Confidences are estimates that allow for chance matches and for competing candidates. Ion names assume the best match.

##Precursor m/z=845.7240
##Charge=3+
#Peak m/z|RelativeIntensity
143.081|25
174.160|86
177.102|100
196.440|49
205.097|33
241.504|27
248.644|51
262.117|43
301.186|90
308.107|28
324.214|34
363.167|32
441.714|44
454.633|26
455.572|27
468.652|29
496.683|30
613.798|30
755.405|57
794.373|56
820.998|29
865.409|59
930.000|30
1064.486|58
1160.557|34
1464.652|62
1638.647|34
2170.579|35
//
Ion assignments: y7 at 794.373, y8 +A at 865.409, b2 +GF at 205.097, b3 +G at 262.117, a2 at 177.102
Suggested sequence: GFGFVC[+57.0215]FEKPEEATAAVTDMNSK
Confidence: 60%
Precursor neutral mass: 2534.150 Da

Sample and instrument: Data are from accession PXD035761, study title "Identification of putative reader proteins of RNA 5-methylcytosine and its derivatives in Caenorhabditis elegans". The sample was prepared from Caenorhabditis elegans. The sample: material: whole worm lysate, RNA bait pulldown; time: gravid adult; medium: NGM plates with E. coli HB101. Cleaved with trypsin. Instrument of acquisition: Q Exactive. Multiply charged fragments may be listed at their singly charged m/z, since the data were charge-deconvoluted.